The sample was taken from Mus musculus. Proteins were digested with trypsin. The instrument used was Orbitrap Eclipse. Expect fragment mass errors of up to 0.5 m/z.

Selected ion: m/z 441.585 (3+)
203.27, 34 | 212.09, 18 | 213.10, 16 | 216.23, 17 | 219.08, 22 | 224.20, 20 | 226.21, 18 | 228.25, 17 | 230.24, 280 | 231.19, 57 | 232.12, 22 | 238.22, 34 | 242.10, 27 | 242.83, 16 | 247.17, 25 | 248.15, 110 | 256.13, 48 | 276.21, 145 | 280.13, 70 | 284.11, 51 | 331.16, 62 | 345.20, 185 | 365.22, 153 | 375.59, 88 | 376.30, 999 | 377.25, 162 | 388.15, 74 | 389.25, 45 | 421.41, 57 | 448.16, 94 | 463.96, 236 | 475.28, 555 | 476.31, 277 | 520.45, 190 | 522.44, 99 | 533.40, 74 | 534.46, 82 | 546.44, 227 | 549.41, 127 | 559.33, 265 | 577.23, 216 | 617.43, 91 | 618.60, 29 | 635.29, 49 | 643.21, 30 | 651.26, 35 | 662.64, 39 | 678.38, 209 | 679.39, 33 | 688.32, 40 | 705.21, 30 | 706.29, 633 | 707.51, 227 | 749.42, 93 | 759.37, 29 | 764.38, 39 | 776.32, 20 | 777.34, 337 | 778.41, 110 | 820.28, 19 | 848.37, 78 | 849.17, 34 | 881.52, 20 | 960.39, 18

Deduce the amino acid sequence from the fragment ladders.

For the precursor at m/z 441.585 in charge state 3+, the neutral mass is 1321.733 Da.

y series read C-terminus first; origin at water plus a proton (19.018):
y1 376.30: +357.28 = K(+229.16)
y2 475.28: +98.98 = V
y3 546.44: +71.16 = A
y4 617.43: +70.99 = A
From the final y ion to the whole peptide (MH+): 705.31 = a gap (residues unknown)

Stepping through the b ions from the N-terminus, beginning from a proton (1.007):
b1 345.20: +344.19 = D with the terminal +229.16
b3 577.23: +232.03 = maybe M + T; order not shown
b4 706.29: +129.06 = E
b5 777.34: +71.05 = A
b6 848.37: +71.03 = A
From the final b ion to the whole peptide (MH+ minus water): 456.36 = maybe K(+229.16) + V; order not shown

Reading, N- to C-terminus: (+229.16)-D[232.03]EAAVK(+229.16) (unresolved stretches are given as masses).

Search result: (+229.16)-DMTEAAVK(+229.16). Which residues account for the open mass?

232.03: MT, 232.088 by calculation
The whole peptide comes to 1321.732 Da, against 1321.733 measured.

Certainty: confident, 99%
Peak annotations: [(376.30, "y1"), (475.28, "y2"), (238.22, "y2++"), (546.44, "y3"), (617.43, "y4"), (345.20, "b1"), (577.23, "b3"), (706.29, "b4"), (777.34, "b5"), (848.37, "b6"), (559.33, "b3-H2O"), (688.32, "b4-H2O"), (759.37, "b5-H2O"), (448.16, "a2"), (365.22, "y5-NH3++ or y5-H2O++"), (377.25, "y1 13C"), (618.60, "y4 13C"), (778.41, "b5 13C")]